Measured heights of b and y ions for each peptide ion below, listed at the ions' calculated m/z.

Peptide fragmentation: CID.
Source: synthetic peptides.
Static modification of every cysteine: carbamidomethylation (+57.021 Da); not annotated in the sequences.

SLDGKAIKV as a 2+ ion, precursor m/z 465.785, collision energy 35
<pre>
201.123 280 <b2>
246.181 100 <y2>
308.213 60 <y6++>
316.150 170 <b3>
343.198 130 <b7++>
359.265 20 <y3>
365.727 909 <y7++>
373.172 10 <b4>
407.245 180 <b8++>
422.269 110 <y8++>
430.302 70 <y4>
501.267 20 <b5>
558.397 20 <y5>
572.304 20 <b6>
615.419 290 <y6>
685.388 190 <b7>
730.446 999 <y7>
813.483 60 <b8>
</pre>

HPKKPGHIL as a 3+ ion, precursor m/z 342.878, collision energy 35
<pre>
132.102 90 <y1>
235.119 100 <b2>
245.186 90 <y2>
246.158 120 <b4++>
268.663 210 <y5++>
294.684 20 <b5++>
323.195 60 <b6++>
332.711 70 <y6++>
391.725 200 <b7++>
396.758 20 <y7++>
439.266 170 <y4>
445.285 999 <y8++>
448.267 370 <b8++>
491.309 10 <b4>
536.319 160 <y5>
645.383 30 <b6>
664.414 30 <y6>
</pre>

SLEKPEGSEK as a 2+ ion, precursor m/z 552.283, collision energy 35
<pre>
201.123 155 <b2>
275.129 14 <y5++>
276.155 141 <y2>
330.166 98 <b3>
363.187 14 <y3>
387.703 70 <y7++>
420.209 183 <y4>
452.225 169 <y8++>
458.261 42 <b4>
508.767 84 <y9++>
646.304 999 <y6>
684.356 127 <b6>
741.378 28 <b7>
774.399 366 <y7>
828.410 42 <b8>
903.442 380 <y8>
957.452 155 <b9>
</pre>

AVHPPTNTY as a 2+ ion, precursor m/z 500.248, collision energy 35
<pre>
171.113 23 <b2>
182.081 441 <y1>
283.129 349 <y2>
308.172 209 <b3>
397.172 46 <y3>
409.711 837 <b8++>
603.325 139 <b6>
692.325 163 <y6>
717.368 465 <b7>
818.416 999 <b8>
829.384 93 <y7>
</pre>